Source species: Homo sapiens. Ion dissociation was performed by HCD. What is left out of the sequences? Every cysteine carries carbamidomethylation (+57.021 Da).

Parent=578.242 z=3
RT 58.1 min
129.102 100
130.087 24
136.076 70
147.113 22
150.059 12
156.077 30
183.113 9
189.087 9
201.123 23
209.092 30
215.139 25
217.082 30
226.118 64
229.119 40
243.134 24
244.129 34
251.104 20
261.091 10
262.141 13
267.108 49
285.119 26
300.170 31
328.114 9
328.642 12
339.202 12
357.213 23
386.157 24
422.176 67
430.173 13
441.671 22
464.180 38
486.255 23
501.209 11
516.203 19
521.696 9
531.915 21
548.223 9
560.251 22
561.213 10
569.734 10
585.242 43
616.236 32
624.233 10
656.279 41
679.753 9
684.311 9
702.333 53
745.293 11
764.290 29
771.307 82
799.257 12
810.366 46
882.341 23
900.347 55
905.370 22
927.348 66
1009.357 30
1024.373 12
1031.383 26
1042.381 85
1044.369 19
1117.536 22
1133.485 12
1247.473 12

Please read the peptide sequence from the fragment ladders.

The neutral mass of the precursor (m/z 578.242, 3+) is 1731.704 Da.

y series, reading in from the C-terminus, initial value water plus a proton (19.018):
y1 156.077: +137.059 = H
y2 285.119: +129.042 = E
y3 422.176: +137.057 = H
y4 585.242: +163.066 = Y
y5 656.279: +71.037 = A
y6 771.307: +115.028 = D
y7 900.347: +129.040 = E
y8 1031.383: +131.036 = M
y10 1247.473: +216.090 = a gap (could be D + T, or E + S, in either order)
Step from the final y ion to the whole peptide (MH+): 485.24 = a stretch of undetermined residues

b ladder, starting at 1.007 for a proton, read from the N-terminus:
b2 244.129: +243.122 = a gap (could be D + K, or R + S, in either order)
b3 357.213: +113.084 = L/I
b4 486.255: +129.042 = E
b6 702.333: +216.078 = a gap (could be D + T, or E + S, in either order)

Result: [gap 243.122]LE[gap 216.078]MEDAYHEH, incomplete where a mass is shown. Leu and Ile weigh the same, so both are written L.

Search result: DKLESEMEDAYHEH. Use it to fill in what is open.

DK weighs 243.122, for the gap of 243.122.
SE weighs 216.075, for the gap of 216.078.
The whole peptide comes to 1731.705 Da, against 1731.704 measured.

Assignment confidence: confident
Assigned peaks:
- 771.307: y6
- 136.076: Imm-Y
- 422.176: y3
- 226.118: b2-H2O
- 900.347: y7
- 702.333: b6
- 267.108: y2-H2O
- 585.242: y4
- 656.279: y5
- 244.129: b2
- 156.077: y1
- 217.082: int ES
- 285.119: y2
- 1031.383: y8
- 215.139: int LE-CO
- 386.157: y6++
- 243.134: int LE
- 357.213: b3
- 882.341: y7-H2O
- 486.255: b4
- 441.671: y7-H2O++
- 516.203: y8++
- 430.173: int YHE
- 339.202: b3-H2O
- 328.642: y5++
- 1247.473: y10
- 501.209: int AYHE
- 745.293: y12++
- 261.091: int EM
- 624.233: y10++
- 684.311: b6-H2O
- 679.753: y11-H2O++
- 189.087: int ES-CO